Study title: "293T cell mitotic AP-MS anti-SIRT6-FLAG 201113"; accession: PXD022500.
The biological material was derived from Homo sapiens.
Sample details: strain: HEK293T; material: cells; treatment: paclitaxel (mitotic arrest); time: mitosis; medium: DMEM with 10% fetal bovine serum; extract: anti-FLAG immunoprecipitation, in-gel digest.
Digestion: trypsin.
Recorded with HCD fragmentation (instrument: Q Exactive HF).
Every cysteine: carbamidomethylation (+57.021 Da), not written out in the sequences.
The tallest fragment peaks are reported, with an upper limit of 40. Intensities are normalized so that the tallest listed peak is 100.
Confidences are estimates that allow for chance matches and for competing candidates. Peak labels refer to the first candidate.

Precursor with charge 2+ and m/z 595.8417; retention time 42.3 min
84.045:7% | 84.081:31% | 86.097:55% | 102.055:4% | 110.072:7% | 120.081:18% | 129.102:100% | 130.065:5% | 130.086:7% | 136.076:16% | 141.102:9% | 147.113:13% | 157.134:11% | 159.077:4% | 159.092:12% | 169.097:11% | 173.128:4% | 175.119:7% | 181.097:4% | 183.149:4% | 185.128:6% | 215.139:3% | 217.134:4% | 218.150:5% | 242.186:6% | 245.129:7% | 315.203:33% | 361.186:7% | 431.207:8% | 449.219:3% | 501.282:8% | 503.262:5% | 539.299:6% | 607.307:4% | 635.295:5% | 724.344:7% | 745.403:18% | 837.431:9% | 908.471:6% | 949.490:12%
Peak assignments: y1 +K = 147.11, y2 +A = 218.15, y3 +P = 315.20, y4 +W = 501.28, y6 +PF = 745.40, y8 +GF = 949.49, y9²⁺ +K = 539.30, b2 +LK = 242.19, y1-H2O = 129.10, y1-NH3 = 130.09, internal PFW = 431.21, internal GFPF = 449.22, imm(K-NH3) = 84.08, imm(L/I) = 86.10, imm(F) = 120.08, imm(W) = 159.09
Possible sequences:
1) LKGFPFWPAK | almost certain, 99%
PTMs: none
Formula: C62H87N13O11
Error: +3.4 ppm
Bond coverage: 7 of 9
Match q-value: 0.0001
Organism: Homo sapiens
Precursor neutral mass: 1189.669 Da